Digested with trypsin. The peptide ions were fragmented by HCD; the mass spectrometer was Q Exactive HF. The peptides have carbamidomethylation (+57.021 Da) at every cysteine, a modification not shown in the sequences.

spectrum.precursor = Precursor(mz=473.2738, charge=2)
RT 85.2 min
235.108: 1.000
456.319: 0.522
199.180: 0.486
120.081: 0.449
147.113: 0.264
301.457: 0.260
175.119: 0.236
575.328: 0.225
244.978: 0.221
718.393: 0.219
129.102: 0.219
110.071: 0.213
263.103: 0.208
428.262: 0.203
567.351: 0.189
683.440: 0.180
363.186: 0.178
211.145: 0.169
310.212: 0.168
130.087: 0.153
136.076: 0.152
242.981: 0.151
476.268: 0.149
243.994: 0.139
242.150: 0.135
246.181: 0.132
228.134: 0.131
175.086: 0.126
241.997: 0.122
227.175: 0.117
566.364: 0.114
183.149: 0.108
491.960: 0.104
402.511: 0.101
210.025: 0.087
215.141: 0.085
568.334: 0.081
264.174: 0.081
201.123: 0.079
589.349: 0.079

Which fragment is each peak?
y1 +K = 147.113, y2 +V = 246.181, y4 +PL = 456.319, y6 +VQ = 683.440, b2 +DF = 263.103, y1-H2O = 129.102, y1-NH3 = 130.087, y5-NH3 = 567.351, a2 = 235.108, int(PLV) = 310.212, immonium F = 120.081

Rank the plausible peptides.
DFVQPLVK
Match probability: 0.95
Competing matches: none

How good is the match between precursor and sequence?
With a calculated m/z of 473.2738, the error comes to -0.1 ppm.

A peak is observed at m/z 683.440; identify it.
m/z: 683.440 | Ion: y6 | Description: the last 6 residues (VQPLVK), charge 1+

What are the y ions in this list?
y1, y2, y4 and y6.

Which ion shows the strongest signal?
m/z 235.108 is due to a2, that is, the first 2 residues (DF), charge 1+, minus CO.